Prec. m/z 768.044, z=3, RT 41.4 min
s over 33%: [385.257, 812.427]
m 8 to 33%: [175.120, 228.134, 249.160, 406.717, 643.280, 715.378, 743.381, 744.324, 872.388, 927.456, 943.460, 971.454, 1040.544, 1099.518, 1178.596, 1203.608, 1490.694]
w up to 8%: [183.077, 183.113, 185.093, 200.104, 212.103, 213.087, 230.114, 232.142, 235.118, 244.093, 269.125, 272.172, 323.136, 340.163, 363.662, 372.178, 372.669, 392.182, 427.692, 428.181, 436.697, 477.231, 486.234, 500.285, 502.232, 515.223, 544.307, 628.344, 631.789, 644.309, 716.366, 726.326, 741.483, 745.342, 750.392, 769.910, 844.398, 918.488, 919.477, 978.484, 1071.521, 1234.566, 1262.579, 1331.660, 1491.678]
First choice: DRNEQTQVQYLDPSQDPLR (0.99)
Elemental formula: C96H152N30O36; Calculated monoisotopic mass: 2301.0986 Da; Matched intensity: 77%; Taxon: Streptomyces peucetius; Measured neutral mass: 2301.110 Da; Order not shown by the fragments: D1-E4, P17-L18
Matched peaks:
* 175.120 = y1
* 185.093 = internal PS
* 212.103 = internal QT-H2O
* 213.087 = internal DP
* 228.134 = internal QV
* 230.114 = internal QT
* 244.093 = internal NE
* 363.662 = b6-H2O++
* 372.669 = b6++
* 385.257 = y3
* 392.182 = internal YLD
* 406.717 = y7++
* 427.692 = b7-H2O++
* 428.181 = b7-NH3++
* 436.697 = b7++
* 477.231 = b8-H2O++
* 486.234 = b8++
* 500.285 = y4
* 515.223 = b4
* 628.344 = y5
* 631.789 = b10++
* 643.280 = b5
* 715.378 = y6
* 726.326 = b6-H2O
* 744.324 = b6
* 812.427 = y7
* 844.398 = a7
* 872.388 = b7
* 927.456 = y8
* 943.460 = a8
* 971.454 = b8
* 1040.544 = y9
* 1071.521 = a9
* 1099.518 = b9
* 1203.608 = y10
* 1262.579 = b10
* 1331.660 = y11
* 1490.694 = b12

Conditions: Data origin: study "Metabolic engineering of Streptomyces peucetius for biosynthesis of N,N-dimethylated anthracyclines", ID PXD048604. The sample analysed here came from Streptomyces peucetius subsp. caesius. Digestion enzyme: trypsin. Peptides were fragmented with HCD and the spectra were recorded on Q Exactive HF.